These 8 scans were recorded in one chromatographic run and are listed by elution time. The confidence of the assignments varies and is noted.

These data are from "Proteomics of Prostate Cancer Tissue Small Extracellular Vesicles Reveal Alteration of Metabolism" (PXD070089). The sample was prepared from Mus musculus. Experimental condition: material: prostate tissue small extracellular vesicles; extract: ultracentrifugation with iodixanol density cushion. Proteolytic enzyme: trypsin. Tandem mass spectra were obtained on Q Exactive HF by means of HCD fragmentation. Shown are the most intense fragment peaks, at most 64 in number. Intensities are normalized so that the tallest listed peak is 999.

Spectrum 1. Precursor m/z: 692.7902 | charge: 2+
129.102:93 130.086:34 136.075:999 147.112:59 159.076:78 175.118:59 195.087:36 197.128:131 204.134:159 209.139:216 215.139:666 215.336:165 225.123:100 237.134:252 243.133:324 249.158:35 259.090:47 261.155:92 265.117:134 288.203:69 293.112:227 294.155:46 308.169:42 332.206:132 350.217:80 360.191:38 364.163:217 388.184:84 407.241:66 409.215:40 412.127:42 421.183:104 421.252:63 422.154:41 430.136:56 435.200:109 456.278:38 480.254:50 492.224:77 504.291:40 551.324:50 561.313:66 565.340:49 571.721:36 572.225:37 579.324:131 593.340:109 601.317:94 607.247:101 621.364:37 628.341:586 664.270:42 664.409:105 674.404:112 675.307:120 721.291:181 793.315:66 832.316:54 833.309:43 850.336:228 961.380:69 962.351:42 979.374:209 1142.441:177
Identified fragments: 147.112 [y1], 204.134 [y2], 364.163 [y3], 435.200 [y4], 607.247 [y5], 721.291 [y6], 850.336 [y7], 979.374 [y8], 1142.441 [y9], 571.721 [y9^2+], 243.133 [b2], 129.102 [y1-H2O], 130.086 [y1-NH3], 832.316 [y7-H2O], 833.309 [y7-NH3], 962.351 [y8-NH3], 225.123 [b2-H2O], 388.184 [b3-H2O], 215.139 [a2], 259.090 [internal EE], 265.117 [internal YE-CO], 293.112 [internal YE], 422.154 [internal YEE], 136.075 [immonium Y], 572.225 [y9^2+ 13C]
Putative peptide: ELYEEND(cam)AC(cam)GK - likely

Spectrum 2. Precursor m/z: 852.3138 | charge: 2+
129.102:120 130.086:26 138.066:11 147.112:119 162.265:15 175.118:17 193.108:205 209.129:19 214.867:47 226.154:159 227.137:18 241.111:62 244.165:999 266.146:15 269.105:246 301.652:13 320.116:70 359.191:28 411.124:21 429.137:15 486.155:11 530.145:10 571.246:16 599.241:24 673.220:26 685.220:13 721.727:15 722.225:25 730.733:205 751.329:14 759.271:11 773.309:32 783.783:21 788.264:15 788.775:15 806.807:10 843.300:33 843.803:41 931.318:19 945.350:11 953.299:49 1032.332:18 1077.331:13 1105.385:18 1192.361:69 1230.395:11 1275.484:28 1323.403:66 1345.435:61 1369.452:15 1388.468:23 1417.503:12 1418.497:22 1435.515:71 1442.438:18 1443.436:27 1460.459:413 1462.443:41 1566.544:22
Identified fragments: 147.112 [y1], 244.165 [y2], 359.191 [y3], 751.329 [y6], 945.350 [y8], 1105.385 [y9], 1275.484 [y11], 1435.515 [y12], 783.783 [y13^2+], 269.105 [b2], 429.137 [b3], 486.155 [b4], 599.241 [b5], 759.271 [b6], 953.299 [b8], 1345.435 [b11], 673.220 [b11^2+], 1460.459 [b12], 730.733 [b12^2+], 129.102 [y1-H2O], 130.086 [y1-NH3], 226.154 [y2-H2O], 227.137 [y2-NH3], 1417.503 [y12-H2O], 1418.497 [y12-NH3], 411.124 [b3-H2O], 1442.438 [b12-H2O], 1443.436 [b12-NH3], 721.727 [b12-H2O^2+], 722.225 [b12-NH3^2+], 241.111 [a2], 571.246 [a5], 843.300 [parent-H2O^2+], 843.803 [parent-NH3^2+], 530.145 [internal D(na)YND]
Putative peptide: HMC(cam)GLC(cam)GDYNDDPK + a sodium ion in place of a proton (+21.982 Da) (site open) - probable

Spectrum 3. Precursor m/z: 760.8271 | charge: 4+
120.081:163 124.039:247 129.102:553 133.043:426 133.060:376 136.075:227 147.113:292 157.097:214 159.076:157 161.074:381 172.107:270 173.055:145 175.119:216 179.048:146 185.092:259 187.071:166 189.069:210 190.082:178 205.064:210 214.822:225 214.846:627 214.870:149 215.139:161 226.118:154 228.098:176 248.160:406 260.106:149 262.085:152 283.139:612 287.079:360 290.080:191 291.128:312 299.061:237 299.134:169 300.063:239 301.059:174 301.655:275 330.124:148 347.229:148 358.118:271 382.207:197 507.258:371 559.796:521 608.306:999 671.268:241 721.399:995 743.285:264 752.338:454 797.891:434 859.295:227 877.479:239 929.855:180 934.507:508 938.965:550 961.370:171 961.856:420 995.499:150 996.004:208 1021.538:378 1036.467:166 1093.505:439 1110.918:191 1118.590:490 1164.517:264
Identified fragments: 147.113 [y1], 248.160 [y2], 347.229 [y3], 507.258 [y4], 608.306 [y5], 721.399 [y6], 877.479 [y8], 934.507 [y9], 1021.538 [y10], 1118.590 [y11], 559.796 [y11^2+], 189.069 [b2], 961.856 [b16^2+], 1110.918 [b20^2+], 129.102 [y1-H2O], 161.074 [a2], 299.134 [internal P(ox)GQ], 133.043 [immonium C(cam)]
Putative peptide: GMMC(cam)Q(deam)DHSC(cam)KP(ox)GQVC(cam)EPSGGVLTC(cam)VTK - possible; alternatively GMM(ox)C(cam)QDHSC(cam)KPGQ(deam)VC(cam)EPSGGVLTC(cam)VTK - unlikely; alternatively GM(ox)MC(cam)Q(deam)DHSC(cam)KPGQVC(cam)EPSGGVLTC(cam)VTK - unlikely; alternatively GMM(ox)C(cam)Q(deam)DHSC(cam)KPGQVC(cam)EPSGGVLTC(cam)VTK - unlikely
The fragments leave the site open.

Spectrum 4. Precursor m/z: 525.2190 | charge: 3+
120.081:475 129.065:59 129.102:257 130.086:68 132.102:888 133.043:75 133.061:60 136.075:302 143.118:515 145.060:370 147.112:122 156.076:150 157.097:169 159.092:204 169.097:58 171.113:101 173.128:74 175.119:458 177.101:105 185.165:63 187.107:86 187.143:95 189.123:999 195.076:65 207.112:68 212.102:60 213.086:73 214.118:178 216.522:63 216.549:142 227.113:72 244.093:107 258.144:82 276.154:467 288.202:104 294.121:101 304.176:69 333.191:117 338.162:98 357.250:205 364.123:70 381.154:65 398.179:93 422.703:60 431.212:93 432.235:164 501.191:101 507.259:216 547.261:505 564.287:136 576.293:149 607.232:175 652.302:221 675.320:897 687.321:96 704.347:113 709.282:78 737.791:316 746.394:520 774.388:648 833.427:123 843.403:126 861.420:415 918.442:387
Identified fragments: 175.119 [y1], 288.202 [y2], 576.293 [y4], 704.347 [y5], 501.191 [y7^2+], 607.232 [y9^2+], 709.282 [y11^2+], 737.791 [y12^2+], 157.097 [b2], 214.118 [b3], 687.321 [y5-NH3], 129.102 [a2], 120.081 [immonium F], 133.043 [immonium C(cam)]
Putative peptide: VGGFPDC(cam)DQC(cam)QLR + a sodium ion in place of a proton (+21.982 Da) (site open) - probable

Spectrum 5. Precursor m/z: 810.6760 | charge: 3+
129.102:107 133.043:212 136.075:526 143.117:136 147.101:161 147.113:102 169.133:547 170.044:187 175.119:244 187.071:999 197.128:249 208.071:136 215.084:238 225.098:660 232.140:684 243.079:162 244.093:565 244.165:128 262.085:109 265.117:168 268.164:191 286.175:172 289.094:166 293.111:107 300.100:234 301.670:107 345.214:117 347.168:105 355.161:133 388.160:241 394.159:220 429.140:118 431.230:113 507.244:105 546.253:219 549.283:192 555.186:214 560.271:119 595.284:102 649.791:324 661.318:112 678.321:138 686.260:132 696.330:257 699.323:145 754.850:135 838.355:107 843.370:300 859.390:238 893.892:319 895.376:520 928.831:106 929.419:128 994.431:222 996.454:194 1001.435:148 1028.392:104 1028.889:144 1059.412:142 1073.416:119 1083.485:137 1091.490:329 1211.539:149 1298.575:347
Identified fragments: 175.119 [y1], 232.140 [y2], 347.168 [y3], 595.284 [y5], 696.330 [y6], 859.390 [y7], 996.454 [y8], 1083.485 [y9], 1211.539 [y11], 1298.575 [y12], 649.791 [y12^2+], 699.323 [y13^2+], 843.370 [y15^2+], 893.892 [y16^2+], 929.419 [y17^2+], 1001.435 [y19^2+], 243.079 [b2], 300.100 [b3], 429.140 [b4], 678.321 [y6-H2O], 555.186 [b6-H2O], 215.084 [a2], 244.093 [internal GEG], 388.160 [internal SHY], 133.043 [immonium C(cam)], 136.075 [immonium Y]
Putative peptide: C(pyrocam)VGEGSATC(cam)QVSGASHYTTFDGR - likely

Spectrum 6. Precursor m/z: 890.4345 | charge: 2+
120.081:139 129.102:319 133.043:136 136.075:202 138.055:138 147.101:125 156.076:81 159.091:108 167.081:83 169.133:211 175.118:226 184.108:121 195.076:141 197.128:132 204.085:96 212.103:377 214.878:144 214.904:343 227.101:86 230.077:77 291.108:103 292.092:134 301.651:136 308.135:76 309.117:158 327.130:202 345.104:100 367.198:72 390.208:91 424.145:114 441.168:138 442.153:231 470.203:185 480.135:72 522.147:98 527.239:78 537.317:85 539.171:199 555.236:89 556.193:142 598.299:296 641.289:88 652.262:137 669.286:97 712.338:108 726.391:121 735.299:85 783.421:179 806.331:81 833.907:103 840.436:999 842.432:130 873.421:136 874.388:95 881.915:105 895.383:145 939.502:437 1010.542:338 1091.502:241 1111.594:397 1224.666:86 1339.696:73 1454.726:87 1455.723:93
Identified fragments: 390.208 [y3], 598.299 [y5], 726.391 [y6], 783.421 [y7], 840.436 [y8], 939.502 [y9], 1010.542 [y10], 1111.594 [y11], 1224.666 [y12], 1339.696 [y13], 1454.726 [y14], 212.103 [b2], 441.168 [b4], 556.193 [b5], 669.286 [b6], 129.102 [y1-H2O], 195.076 [b2-NH3], 308.135 [b3-H2O], 309.117 [b3-NH3], 424.145 [b4-NH3], 539.171 [b5-NH3], 652.262 [b6-NH3], 184.108 [a2], 641.289 [a6], 881.915 [parent-NH3^2+], 230.077 [internal ND], 327.130 [internal PND], 345.104 [internal NDD], 442.153 [internal PNDD], 555.236 [internal PNDDL], 159.091 [immonium W], 1455.723 [y14 13C]
Putative peptide: NPNDDLTAVGGKPE(-h2o)GWK - probable
Monoisotopic mass: 1778.8588 Da
Intensity explained: 60%
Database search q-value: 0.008

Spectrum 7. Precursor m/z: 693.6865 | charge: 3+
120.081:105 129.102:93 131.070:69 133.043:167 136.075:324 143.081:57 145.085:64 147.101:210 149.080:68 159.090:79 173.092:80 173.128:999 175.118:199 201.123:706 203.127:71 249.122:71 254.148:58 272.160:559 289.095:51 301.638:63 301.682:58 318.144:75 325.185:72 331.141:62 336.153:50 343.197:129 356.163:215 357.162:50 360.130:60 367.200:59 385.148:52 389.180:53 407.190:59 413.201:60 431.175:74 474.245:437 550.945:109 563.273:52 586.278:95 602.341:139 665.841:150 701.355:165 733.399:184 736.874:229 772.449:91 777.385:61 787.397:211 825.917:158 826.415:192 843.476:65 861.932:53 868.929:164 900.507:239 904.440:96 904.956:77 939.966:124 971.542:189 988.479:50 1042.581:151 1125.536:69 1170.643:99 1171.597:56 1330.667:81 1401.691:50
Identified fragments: 175.118 [y1], 474.245 [y3], 602.341 [y4], 772.449 [y6], 843.476 [y7], 900.507 [y8], 971.542 [y9], 1042.581 [y10], 1170.643 [y11], 1330.667 [y12], 665.841 [y12^2+], 1401.691 [y13], 701.355 [y13^2+], 736.874 [y14^2+], 787.397 [y15^2+], 868.929 [y16^2+], 904.440 [y17^2+], 939.966 [y18^2+], 201.123 [b2], 272.160 [b3], 343.197 [b4], 254.148 [b3-H2O], 325.185 [b4-H2O], 173.128 [a2], 143.081 [internal AA], 173.092 [internal TA], 289.095 [internal C(cam)Q], 318.144 [internal AYT-H2O], 336.153 [internal AYT], 407.190 [internal AAYT], 133.043 [immonium C(cam)], 136.075 [immonium Y], 159.090 [immonium W]
Putative peptide: SLAAYTAAC(cam)QAAGAAVKP(ox)WR - likely; alternatively SLAAYTAAC(cam)QAAGAAVKPW(ox)R - unlikely
The fragments leave the site open.

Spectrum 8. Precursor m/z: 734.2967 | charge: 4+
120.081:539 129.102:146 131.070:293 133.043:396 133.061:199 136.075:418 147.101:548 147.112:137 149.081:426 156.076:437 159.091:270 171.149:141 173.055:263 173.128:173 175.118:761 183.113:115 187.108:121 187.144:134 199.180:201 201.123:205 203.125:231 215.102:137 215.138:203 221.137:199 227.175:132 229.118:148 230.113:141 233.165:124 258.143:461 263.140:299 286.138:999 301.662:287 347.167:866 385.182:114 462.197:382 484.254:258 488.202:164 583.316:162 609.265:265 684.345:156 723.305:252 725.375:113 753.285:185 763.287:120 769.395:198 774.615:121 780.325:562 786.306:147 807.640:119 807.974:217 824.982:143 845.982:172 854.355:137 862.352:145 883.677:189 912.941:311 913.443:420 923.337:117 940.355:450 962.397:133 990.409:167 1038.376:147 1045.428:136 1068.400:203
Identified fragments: 175.118 [y1], 347.167 [y3], 462.197 [y4], 609.265 [y5], 723.305 [y6], 780.325 [y7], 940.355 [y8], 1038.376 [y19^2+], 774.615 [y21^3+], 807.640 [y22^3+], 845.982 [y23^3+], 883.677 [y24^3+], 173.055 [b2], 286.138 [b3], 962.397 [b18^2+], 923.337 [y8-NH3], 258.143 [a3], 187.108 [internal DV-CO], 199.180 [internal LL-CO], 201.123 [internal LD-CO], 215.102 [internal DV], 227.175 [internal LL], 229.118 [internal LD], 120.081 [immonium F], 133.043 [immonium C(cam)], 807.974 [y22^3+ 13C]
Putative peptide: DGLLDVM(ox)VGDNHAAMLC(cam)GAC(cam)GNFDGDR with a calcium ion in place of two protons (+37.947 Da) (unlocalised) - likely; alternatively DGLLDVMVGDNHAAM(ox)LC(cam)GAC(cam)GNFDGDR + a calcium ion in place of two protons (+37.947 Da) (site open) - unlikely
The fragments leave the site open.